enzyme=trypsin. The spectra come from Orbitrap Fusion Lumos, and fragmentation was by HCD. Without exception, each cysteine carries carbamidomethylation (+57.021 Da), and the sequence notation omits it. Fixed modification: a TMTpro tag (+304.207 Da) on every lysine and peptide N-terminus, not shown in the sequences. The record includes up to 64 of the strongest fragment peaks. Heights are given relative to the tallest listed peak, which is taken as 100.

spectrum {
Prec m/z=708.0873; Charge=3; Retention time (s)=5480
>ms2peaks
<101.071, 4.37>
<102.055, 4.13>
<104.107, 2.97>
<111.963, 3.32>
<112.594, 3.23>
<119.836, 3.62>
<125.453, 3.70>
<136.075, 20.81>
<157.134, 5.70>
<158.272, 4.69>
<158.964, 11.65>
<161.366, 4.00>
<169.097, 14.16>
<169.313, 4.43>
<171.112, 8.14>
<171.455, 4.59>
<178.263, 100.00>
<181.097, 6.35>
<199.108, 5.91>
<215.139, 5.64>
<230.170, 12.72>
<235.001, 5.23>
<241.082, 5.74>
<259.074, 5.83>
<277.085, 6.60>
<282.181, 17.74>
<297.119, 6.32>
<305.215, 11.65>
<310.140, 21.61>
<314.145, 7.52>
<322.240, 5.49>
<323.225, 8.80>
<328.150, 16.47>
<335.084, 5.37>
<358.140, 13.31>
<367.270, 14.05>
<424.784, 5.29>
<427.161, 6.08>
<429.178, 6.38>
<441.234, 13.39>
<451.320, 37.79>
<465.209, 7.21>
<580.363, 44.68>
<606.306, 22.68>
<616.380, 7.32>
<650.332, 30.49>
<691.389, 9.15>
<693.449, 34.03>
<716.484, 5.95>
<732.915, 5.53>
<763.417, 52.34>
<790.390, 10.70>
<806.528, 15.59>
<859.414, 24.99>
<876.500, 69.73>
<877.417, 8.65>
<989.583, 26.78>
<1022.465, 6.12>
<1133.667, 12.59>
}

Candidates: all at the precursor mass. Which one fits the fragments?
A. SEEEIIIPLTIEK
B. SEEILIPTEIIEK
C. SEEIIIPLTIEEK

Option: B; peptide: SEEILIPTEIIEK.

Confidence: secure
Peaks accounted for:
y1	451.320
y2	580.363
y3	693.449
y4	806.528
y7	1133.667
b3	650.332
b4	763.417
b5	876.500
b6	989.583
internal PTE-H2O	310.140
internal PTE	328.150
internal IPTE	441.234
immonium E	102.055
whole tag	305.215